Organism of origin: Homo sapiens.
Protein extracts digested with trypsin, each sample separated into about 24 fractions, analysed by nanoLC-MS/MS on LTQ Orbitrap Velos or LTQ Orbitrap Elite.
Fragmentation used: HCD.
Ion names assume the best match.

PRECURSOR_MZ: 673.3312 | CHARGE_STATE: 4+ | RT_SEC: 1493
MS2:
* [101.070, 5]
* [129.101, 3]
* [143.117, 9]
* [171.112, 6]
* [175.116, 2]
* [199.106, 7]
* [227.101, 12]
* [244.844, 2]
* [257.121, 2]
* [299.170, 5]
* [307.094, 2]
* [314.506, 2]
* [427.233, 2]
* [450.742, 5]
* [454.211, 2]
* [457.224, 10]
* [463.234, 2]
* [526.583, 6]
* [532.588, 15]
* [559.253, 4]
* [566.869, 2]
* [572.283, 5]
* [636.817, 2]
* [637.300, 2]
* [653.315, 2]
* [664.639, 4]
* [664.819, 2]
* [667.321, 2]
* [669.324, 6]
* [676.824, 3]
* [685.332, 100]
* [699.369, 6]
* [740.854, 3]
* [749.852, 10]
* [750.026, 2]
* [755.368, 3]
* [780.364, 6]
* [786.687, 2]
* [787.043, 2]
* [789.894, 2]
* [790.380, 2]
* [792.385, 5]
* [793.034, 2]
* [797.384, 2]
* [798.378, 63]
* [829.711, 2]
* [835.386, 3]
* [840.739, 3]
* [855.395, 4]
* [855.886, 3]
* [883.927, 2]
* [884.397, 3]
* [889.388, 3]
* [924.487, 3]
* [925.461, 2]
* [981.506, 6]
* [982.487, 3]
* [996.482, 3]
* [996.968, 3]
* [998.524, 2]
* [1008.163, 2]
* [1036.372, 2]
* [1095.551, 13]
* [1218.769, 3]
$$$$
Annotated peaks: 101.07 = immonium Q | 143.12 = a(2) | 171.11 = b(2) | 175.12 = y(1) | 199.11 = int(PE-28) | 227.10 = int(PE) | 257.12 = int(QQ) | 299.17 = b(3) | 427.23 = b(4) | 450.74 = y(8)^2 | 457.22 = y(12)^3 | 532.59 = y(14)^3 | 572.28 = y(10)^2 | 636.82 = y(11)^2 | 664.64 = y(19)^3 | 676.82 = y(12)-17^2 | 685.33 = y(12)^2 | 699.37 = b(7) | 740.85 = y(13)-18^2 | 749.85 = y(13)^2 | 755.37 = y(22)^3 | 798.38 = y(14)^2 | 840.74 = y(24)^3 | 855.40 = y(15)^2 | 883.93 = y(16)^2 | 924.49 = b(10) | 981.51 = b(11) | 996.48 = y(19)^2 | 1095.55 = b(12)
Putative peptide: GLQQGKSPGAGNPEPEQDC(+57.02)AARAPVR, high, 99%
Mods: carbamidomethylation on C19
Calculated monoisotopic mass: 2689.2991 Da
Error: -1.2 ppm
Protein's organism: Homo sapiens
Observed mass: 2689.296 Da
Residues whose order the peaks leave open: G1-L2, G5-S7, P8-A10, Q17-D18, C19-V25